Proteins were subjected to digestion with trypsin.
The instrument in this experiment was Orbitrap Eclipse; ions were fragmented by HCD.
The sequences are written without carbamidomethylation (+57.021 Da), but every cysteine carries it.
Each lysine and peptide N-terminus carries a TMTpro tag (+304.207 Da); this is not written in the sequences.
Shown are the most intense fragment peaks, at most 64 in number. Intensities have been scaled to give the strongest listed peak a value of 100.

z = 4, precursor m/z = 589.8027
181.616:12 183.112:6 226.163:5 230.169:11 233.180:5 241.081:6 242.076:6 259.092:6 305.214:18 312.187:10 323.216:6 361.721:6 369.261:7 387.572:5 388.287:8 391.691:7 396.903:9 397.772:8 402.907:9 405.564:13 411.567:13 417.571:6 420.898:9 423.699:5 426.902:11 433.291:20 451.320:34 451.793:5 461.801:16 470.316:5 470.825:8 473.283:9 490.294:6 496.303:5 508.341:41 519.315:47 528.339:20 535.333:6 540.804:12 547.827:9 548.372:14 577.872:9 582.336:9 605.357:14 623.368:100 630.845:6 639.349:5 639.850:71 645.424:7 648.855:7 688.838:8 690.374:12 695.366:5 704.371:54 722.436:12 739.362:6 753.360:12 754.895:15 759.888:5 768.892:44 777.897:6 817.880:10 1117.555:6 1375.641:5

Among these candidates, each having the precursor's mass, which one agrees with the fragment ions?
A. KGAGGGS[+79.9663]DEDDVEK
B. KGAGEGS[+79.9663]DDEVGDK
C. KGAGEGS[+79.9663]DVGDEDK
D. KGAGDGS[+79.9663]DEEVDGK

Answer: D
b and y ions that find a matching peak: 6 for A, 12 for B, 6 for C and 16 for D.

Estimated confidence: 99%
Peak identities: 226.16 (y1^2+); 241.08 (internal-EE-H2O); 259.09 (internal-EE); 305.21 (whole tag); 312.19 (y3^2+); 361.72 (y4^2+); 369.26 (b1^2+); 397.77 (b2^2+); 433.29 (b3^2+); 451.32 (y1); 461.80 (b4^2+); 508.34 (y2); 519.32 (b5^2+); 547.83 (b6^2+); 582.34 (b7-H3PO4^2+); 605.36 (y3-H2O); 623.37 (y3); 639.85 (b8-H3PO4^2+); 688.84 (b8^2+); 704.37 (b9-H3PO4^2+); 722.44 (y4); 753.36 (b9^2+); 768.89 (b10-H3PO4^2+); 817.88 (b10^2+)